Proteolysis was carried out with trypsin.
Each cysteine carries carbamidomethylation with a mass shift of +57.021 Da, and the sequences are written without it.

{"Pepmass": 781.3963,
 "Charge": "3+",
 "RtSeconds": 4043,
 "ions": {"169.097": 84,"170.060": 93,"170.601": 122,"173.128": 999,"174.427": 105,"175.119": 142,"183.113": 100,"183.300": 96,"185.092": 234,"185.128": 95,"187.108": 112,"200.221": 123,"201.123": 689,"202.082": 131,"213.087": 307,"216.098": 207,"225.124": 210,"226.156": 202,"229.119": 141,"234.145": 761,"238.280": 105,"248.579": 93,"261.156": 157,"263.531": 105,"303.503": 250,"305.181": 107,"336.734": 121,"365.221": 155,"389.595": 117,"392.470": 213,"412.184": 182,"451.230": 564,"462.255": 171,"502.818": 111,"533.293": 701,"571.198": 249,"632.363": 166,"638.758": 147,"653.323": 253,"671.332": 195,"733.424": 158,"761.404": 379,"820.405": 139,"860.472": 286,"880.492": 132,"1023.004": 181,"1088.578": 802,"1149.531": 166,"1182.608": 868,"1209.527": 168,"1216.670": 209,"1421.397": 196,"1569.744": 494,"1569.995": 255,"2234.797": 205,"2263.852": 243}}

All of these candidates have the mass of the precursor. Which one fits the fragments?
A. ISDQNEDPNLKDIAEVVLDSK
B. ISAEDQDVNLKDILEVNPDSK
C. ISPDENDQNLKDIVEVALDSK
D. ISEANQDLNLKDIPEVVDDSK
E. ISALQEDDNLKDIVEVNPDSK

Answer: C
The matched b and y ions number 6 for A, 3 for B, 10 for C, 3 for D and 2 for E.

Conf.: firm
Fragment matches: 234.145 (y(2)), 462.255 (y(4)), 533.293 (y(5)), 632.363 (y(6)), 761.404 (y(7)), 860.472 (y(8)), 1088.578 (y(10)), 1216.670 (y(11)), 1023.004 (y(18)++), 201.123 (b(2)), 183.113 (b(2)-H2O), 173.128 (a(2)), 571.198 (PDEND internal)